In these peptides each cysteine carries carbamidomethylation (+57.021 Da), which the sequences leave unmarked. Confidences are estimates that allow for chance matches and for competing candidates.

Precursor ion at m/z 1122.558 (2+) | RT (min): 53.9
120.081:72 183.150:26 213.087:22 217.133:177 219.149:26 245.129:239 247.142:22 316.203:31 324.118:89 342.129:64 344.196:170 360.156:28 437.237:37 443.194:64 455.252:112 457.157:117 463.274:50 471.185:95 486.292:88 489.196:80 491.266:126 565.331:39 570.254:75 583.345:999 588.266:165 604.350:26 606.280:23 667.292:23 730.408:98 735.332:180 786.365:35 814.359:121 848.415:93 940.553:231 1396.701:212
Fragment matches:
- 583.35: y5
- 245.13: PF internal
- 940.55: y8
- 1396.70: y12
- 735.33: b6
- 217.13: PF-CO internal
- 344.20: PFV internal
- 588.27: b5
- 491.27: PFVF internal
- 457.16: PEDD internal
- 730.41: y6
- 471.19: b4-H2O
- 848.42: b7
- 324.12: b3-H2O
- 486.29: y4
- 489.20: b4
- 570.25: b5-H2O
- 120.08: imm(F)
- 342.13: b3
- 565.33: y5-H2O
- 437.24: PPIE internal
- 360.16: DPF internal
- 604.35: PFVFI internal
- 219.15: FV-CO internal
- 667.29: PEDDPL internal
- 247.14: FV internal
- 213.09: DP internal
Possible peptides:
- EDPFVFIPEDDPLFPPIEK, 0.99
Elemental formula: C108H154N20O32; Measured neutral mass: 2243.101 Da

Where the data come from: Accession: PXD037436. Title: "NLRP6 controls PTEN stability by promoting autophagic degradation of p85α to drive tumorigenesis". Organism: Homo sapiens. Sample details: treatment: Flag-p85α plasmid transfection; extract: anti-Flag immunoprecipitation, SDS-PAGE in-gel digest. Proteins were digested with trypsin. Instrument = Q Exactive; fragmentation = HCD.